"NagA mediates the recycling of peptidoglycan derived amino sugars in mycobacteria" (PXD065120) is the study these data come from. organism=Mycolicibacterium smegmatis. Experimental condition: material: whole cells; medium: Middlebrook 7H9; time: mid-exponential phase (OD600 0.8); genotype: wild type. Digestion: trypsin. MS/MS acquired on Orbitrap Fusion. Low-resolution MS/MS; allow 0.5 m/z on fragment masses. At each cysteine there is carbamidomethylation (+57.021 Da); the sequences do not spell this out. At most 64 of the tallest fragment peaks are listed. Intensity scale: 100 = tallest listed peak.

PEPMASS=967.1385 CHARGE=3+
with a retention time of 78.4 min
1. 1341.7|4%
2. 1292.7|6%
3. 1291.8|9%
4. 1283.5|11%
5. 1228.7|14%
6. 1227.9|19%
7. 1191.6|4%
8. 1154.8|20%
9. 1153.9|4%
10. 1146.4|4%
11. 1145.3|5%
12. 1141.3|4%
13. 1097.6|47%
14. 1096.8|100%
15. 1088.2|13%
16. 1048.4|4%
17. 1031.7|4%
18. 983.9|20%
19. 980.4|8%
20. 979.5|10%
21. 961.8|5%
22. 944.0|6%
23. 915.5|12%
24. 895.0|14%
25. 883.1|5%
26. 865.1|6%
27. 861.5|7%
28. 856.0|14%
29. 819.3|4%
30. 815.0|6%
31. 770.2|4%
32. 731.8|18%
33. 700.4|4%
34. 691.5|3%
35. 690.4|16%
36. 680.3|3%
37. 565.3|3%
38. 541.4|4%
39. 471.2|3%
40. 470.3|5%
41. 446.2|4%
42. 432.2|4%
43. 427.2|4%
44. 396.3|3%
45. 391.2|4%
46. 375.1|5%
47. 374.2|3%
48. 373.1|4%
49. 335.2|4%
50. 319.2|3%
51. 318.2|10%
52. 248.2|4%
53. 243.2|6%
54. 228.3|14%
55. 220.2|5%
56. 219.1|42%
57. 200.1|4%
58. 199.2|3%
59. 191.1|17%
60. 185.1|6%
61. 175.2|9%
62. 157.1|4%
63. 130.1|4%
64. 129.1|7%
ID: AFVQFDPEHTVARPLPDSSDWEVTR
Reliability: firm
Molecular formula: C130H191N35O41
Theoretical neutral mass: 2898.3937 Da
Error: -0.0 ppm
Intensity explained: 45%
From protein: Fatty acid synthase (MSMEI_4637, I7GCU8)
Protein's organism: Mycolicibacterium smegmatis
Measured neutral mass: 2898.394 Da
Residues whose order the peaks leave open: A1-F2, F5-D6, P7-E8, H9-V11, A12-L15, P16-D17, S18-D20, W21-E22, V23-T24
Peak annotations:
ion	m/z
y19++	1096.8
b2	219.1
y17++	983.9
y21++	1227.9
a2	191.1
y5	690.4
y8	979.5
b3	318.2
y1	175.2
y22++	1291.8
y8 13C	980.4
y14++	815.0
y3	375.1
y10	1191.6
y5 13C	691.5